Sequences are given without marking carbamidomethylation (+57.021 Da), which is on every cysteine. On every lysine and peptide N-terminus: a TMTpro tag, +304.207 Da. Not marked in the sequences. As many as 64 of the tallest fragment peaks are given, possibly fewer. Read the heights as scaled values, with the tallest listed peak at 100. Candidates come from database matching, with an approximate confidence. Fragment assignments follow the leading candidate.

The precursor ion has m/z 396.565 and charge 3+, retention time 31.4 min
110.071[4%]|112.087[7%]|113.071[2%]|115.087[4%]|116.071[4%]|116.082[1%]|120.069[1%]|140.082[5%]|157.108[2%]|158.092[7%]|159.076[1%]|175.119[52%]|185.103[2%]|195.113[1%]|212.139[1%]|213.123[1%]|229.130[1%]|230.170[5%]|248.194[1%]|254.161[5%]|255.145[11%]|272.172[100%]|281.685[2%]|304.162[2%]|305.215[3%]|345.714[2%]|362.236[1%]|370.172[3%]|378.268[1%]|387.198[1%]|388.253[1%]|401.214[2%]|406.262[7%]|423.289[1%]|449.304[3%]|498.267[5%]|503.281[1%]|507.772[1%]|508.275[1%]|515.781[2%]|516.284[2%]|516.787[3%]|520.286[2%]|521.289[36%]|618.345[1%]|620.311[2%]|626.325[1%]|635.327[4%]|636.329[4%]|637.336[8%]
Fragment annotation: y1 +R (175.119) | y2 +E (304.162) | y3 +P (401.214) | y4 +P (498.267) | y5 +Q (626.325) | b1 +T (406.262) | b2^2+ +R (281.685) | b3^2+ +Q (345.714) | y1-18 (157.108) | y1-17 (158.092) | a1 (378.268) | R-17 immonium (112.087) | whole tag (305.215)
Proposed peptide: TRQPPER
Estimated confidence: 99%
Chemical formula: C44[13C]7H87N15[15N]2O15 | Calculated mass: 1186.6743 Da | Matched intensity: 29% | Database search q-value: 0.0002 | From protein: Tyrosine-protein kinase ABL1 (ABL1, P00519) | Position in protein: 1015-1021 | Protein's organism: Homo sapiens | Observed mass: 1186.673 Da

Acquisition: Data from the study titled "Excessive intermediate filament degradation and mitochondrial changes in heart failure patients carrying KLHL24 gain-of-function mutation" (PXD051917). Species sampled: Homo sapiens. Protease used: trypsin. Mass spectrometer: Orbitrap Exploris 480. Fragmentation method: HCD.